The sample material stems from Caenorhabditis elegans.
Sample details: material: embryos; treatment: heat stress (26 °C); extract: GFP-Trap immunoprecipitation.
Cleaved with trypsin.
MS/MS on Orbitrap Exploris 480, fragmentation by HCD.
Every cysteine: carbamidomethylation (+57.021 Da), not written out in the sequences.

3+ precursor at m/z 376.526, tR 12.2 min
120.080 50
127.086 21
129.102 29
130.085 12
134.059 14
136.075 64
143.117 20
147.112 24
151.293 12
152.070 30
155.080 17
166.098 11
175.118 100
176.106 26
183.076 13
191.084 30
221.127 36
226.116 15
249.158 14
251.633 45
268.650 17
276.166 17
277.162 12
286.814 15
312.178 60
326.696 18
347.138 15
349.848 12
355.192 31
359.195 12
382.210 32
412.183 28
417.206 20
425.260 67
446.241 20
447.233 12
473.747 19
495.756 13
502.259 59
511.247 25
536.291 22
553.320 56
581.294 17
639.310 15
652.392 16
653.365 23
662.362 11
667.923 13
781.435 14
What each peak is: {"y1": 175.12, "y2": 312.18, "y3": 425.26, "y4": 553.32, "y4(2+)": 277.16, "y5": 652.39, "y5(2+)": 326.70, "y6": 781.44, "b3": 347.14, "y4-17": 536.29, "y4-17(2+)": 268.65, "y6-18(2+)": 382.21, "y7-18(2+)": 446.24, "b2-64": 155.08, "b4-64": 412.18, "b5-64": 511.25, "b6-64": 639.31, "a2": 191.08, "precursor-64(3+)": 355.19}
Best hit: M[+15.9949]AQEVQIHR
Est. probability: 0.99
Calculated monoisotopic mass: 1126.5553 Da | Intensity explained: 47% | Cleavages seen: 6 of 8 | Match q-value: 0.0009 | From protein: Serine/threonine-protein kinase plk-2 (plk-2, Q9N2L7) | Observed mass: 1126.556 Da | Residues the ladder does not order: M1-Q3